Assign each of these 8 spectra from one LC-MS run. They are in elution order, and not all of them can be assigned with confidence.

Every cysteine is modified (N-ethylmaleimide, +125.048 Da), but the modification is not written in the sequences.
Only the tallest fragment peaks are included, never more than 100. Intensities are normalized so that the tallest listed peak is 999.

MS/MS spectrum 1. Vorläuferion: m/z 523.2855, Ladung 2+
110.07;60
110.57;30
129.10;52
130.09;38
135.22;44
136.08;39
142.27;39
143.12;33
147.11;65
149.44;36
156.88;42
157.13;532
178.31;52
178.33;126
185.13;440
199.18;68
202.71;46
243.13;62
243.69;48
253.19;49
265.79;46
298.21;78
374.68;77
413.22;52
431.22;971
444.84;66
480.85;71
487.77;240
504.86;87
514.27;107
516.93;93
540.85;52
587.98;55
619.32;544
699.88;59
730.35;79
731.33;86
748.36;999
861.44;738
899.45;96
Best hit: ALIESNRDK (confidence 0.90)
Calculated mass: 1044.5564 Da
Matched intensity: 80%
Marked peaks: 147.11 is y1; 619.32 is y5; 748.36 is y6; 374.68 is y6^2; 861.44 is y7; 431.22 is y7^2; 487.77 is y8^2; 185.13 is b2; 298.21 is b3; 899.45 is b8; 129.10 is y1-18; 130.09 is y1-17; 730.35 is y6-18; 731.33 is y6-17; 157.13 is a2; 514.27 is parent-18^2; 243.13 is internal IE

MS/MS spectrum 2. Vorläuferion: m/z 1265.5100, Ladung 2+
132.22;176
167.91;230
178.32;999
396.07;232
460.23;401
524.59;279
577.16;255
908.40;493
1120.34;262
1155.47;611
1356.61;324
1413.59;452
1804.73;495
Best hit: GYGGGGGGYGGGGYGGGGGGYGGGGGYGGGGGR (confidence 0.60)
Marked peaks: 460.23 is y6; 908.40 is y12; 1413.59 is y19; 1804.73 is y24; 1155.47 is y31^2

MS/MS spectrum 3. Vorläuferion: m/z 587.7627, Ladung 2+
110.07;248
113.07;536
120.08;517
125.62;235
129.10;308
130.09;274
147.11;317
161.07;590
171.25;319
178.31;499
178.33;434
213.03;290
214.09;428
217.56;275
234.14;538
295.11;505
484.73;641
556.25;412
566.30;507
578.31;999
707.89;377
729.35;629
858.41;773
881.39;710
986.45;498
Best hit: GMQEYGFQSK (confidence 0.98)
Calculated mass: 1173.5125 Da
Matched intensity: 47%
Marked peaks: 147.11 is y1; 234.14 is y2; 566.30 is y5; 729.35 is y6; 858.41 is y7; 986.45 is y8; 129.10 is y1-18; 130.09 is y1-17; 484.73 is y8-18^2; 161.07 is a2; 120.08 is immonium F

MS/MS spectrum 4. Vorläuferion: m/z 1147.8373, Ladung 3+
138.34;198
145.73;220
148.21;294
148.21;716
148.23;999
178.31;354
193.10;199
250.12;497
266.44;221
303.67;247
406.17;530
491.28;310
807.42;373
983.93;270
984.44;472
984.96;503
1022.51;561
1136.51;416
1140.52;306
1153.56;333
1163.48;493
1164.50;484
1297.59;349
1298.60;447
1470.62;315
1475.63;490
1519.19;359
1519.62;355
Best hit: no peptide assigned

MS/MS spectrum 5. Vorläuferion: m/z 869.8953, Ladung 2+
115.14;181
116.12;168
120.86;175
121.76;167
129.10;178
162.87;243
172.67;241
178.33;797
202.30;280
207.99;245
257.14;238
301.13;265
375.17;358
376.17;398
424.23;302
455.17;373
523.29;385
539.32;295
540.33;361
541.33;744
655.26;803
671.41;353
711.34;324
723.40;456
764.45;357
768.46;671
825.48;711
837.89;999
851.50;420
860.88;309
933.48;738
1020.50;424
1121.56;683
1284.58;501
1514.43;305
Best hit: (+42.01)-M(+15.99)QHYTSPYSAPTAAR (confidence 0.90)
Calculated mass: 1737.7781 Da
Matched intensity: 27%
Marked peaks: 933.48 is y9; 1020.50 is y10; 1121.56 is y11; 711.34 is y13^2; 455.17 is b3; 837.89 is parent-64^2; 860.88 is parent-18^2

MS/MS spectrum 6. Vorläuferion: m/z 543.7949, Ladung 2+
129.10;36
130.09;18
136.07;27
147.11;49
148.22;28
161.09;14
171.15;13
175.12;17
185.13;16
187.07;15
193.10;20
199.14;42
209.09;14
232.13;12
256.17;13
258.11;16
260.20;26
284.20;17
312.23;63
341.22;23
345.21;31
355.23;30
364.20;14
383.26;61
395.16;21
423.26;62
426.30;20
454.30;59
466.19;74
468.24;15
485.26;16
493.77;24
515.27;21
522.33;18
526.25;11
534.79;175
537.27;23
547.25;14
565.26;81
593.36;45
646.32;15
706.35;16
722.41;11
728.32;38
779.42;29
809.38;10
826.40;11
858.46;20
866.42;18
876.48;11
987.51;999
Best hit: no confident match

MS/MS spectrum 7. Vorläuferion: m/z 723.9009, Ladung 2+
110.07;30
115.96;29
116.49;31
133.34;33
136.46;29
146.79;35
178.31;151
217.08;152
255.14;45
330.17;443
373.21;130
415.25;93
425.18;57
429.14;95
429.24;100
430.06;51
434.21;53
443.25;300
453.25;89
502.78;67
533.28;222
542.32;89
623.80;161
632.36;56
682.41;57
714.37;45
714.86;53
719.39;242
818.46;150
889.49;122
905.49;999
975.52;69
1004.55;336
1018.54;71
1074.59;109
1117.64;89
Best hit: not identified

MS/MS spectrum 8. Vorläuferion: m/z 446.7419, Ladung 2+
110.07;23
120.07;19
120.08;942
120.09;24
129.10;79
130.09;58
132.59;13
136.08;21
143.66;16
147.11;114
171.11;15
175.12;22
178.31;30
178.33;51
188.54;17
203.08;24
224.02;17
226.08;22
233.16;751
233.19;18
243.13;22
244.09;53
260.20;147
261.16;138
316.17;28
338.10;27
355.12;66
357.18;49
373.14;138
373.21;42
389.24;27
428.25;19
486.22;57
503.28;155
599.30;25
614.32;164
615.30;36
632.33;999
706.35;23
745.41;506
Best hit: FLENEIK (confidence 0.95)
Calculated mass: 891.4702 Da
Matched intensity: 91%
Marked peaks: 147.11 is y1; 260.20 is y2; 389.24 is y3; 503.28 is y4; 632.33 is y5; 745.41 is y6; 373.21 is y6^2; 261.16 is b2; 129.10 is y1-18; 130.09 is y1-17; 614.32 is y5-18; 615.30 is y5-17; 233.16 is a2; 226.08 is internal EN-18; 243.13 is internal LE; 244.09 is internal EN; 355.12 is internal ENE-18; 357.18 is internal LEN; 373.14 is internal ENE; 486.22 is internal LENE; 120.08 is immonium F

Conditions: Species listed for the study: Yarrowia lipolytica and Rhodotorula toruloides. Recorded for this sample: strain: IFO0880; material: cells; method: label-free data-dependent acquisition, Orbitrap Fusion Lumos. Proteolysis: trypsin. Fragmented by HCD.